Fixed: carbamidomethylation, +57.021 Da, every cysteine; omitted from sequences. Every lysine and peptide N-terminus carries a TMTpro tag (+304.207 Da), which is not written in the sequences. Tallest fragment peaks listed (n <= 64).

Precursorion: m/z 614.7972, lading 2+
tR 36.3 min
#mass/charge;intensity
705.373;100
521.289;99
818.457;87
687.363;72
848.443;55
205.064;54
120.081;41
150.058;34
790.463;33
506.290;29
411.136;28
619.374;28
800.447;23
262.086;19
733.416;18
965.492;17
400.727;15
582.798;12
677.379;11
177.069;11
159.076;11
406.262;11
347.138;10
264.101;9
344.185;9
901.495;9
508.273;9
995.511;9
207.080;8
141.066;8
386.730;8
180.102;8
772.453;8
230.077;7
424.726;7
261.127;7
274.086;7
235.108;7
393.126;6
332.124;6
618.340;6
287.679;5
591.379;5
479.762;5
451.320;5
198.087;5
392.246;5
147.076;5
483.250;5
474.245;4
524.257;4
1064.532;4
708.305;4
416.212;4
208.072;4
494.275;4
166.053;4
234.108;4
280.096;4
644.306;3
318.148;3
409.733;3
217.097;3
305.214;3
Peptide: TDPSIM[Oxidation]GGM
Reliability: firm
PTMs: oxidation on M6 | Theoretical neutral mass: 1227.5800 Da | Matched intensity: 65% | From protein: ATP synthase peripheral stalk subunit OSCP, mitochondrial (Atp5po, Q9DB20) | Species: Mus musculus | Neutral mass: 1227.580 Da | Peptide ends: one end was not made by the enzyme
Identified fragments: {"150.058": "y1", "177.069": "int(M[Oxidation]G-CO)", "205.064": "int(M[Oxidation]G)", "207.080": "y2", "261.127": "int(IM[Oxidation])", "262.086": "int(M[Oxidation]GG)", "264.101": "y3", "305.214": "cleaved tag", "318.148": "int(IM[Oxidation]G)", "347.138": "y4-CH4SO", "393.126": "y4-H2O", "406.262": "b1", "411.136": "y4", "521.289": "b2", "582.798": "precursor-CH4SO++", "618.340": "b3", "644.306": "y7-CH4SO", "677.379": "a4", "687.363": "b4-H2O", "705.373": "b4", "708.305": "y7", "790.463": "a5", "800.447": "b5-H2O", "818.457": "b5", "901.495": "b6-CH4SO", "965.492": "b6"}

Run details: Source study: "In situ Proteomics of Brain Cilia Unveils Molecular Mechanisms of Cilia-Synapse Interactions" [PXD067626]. The origin of the sample is Mus musculus. Protein digestion was performed with trypsin. Method used for fragmentation: HCD.